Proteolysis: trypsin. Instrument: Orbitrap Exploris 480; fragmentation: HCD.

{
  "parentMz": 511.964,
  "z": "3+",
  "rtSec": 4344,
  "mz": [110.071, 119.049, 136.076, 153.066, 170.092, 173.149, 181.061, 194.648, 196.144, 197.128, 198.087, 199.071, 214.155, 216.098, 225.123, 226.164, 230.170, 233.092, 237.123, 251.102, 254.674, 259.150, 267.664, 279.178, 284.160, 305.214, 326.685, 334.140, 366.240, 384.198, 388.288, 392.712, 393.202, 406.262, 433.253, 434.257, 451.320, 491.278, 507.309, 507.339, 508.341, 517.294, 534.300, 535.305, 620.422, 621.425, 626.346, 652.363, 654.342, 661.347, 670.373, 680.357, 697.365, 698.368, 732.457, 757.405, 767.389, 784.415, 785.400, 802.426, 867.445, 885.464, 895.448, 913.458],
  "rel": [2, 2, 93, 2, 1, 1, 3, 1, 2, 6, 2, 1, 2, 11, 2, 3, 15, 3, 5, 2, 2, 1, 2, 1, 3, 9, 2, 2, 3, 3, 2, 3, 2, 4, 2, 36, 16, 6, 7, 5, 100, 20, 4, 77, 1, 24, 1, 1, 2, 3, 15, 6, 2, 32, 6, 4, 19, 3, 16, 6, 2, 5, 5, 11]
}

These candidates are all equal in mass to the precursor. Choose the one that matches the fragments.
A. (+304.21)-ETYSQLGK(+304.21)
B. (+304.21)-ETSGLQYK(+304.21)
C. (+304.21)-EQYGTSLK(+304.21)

A
Matching b and y ions: 10 for A, 4 for B and 3 for C.

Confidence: 99%
Labelled peaks: 451.320 y1 | 226.164 y1(2+) | 508.341 y2 | 254.674 y2(2+) | 621.425 y3 | 434.257 b1 | 535.305 b2 | 698.368 b3 | 785.400 b4 | 913.458 b5 | 732.457 y4-NH3 | 517.294 b2-H2O | 680.357 b3-H2O | 767.389 b4-H2O | 895.448 b5-H2O | 406.262 a1 | 507.309 a2 | 670.373 a3 | 757.405 a4 | 885.464 a5 | 198.087 int SQ-H2O | 216.098 int SQ | 233.092 int YS-H2O | 251.102 int YS | 136.076 immonium Y | 305.214 intact tag